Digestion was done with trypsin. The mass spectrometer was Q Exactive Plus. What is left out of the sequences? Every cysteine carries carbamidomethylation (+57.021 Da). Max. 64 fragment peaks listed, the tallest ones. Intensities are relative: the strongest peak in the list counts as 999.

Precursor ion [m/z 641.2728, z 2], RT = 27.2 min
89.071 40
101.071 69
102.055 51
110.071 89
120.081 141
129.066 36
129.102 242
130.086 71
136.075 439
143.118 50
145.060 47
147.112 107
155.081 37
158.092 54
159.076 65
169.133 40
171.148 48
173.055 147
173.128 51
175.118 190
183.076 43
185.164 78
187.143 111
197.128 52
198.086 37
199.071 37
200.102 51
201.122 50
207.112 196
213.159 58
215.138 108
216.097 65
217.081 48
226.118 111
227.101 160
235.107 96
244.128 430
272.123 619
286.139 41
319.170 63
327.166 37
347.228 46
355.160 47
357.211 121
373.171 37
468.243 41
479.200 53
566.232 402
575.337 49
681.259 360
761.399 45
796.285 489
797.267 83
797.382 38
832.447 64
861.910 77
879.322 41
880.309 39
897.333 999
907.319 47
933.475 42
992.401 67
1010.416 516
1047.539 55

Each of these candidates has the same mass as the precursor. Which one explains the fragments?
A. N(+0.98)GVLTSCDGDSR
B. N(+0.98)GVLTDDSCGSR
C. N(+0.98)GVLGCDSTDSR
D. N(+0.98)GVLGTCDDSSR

N(+0.98)GVLTDDSCGSR, listed as B.

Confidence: very strong, 98%
Marked peaks: a2 (145.06); y1-NH3 (158.09); b2 (173.06); y1 (175.12); internal VL-CO (185.16); internal LT-CO (187.14); internal LT-H2O (197.13); internal TD-H2O (199.07); internal VL (213.16); internal LT (215.14); internal TD (217.08); a3 (244.13); b3 (272.12); y3 (319.17); b5-H2O (468.24); y4 (479.20); y5 (566.23); y6 (681.26); y7 (796.29); y8-H2O (879.32); y8-NH3 (880.31); y8 (897.33); y9-H2O (992.40); y9 (1010.42)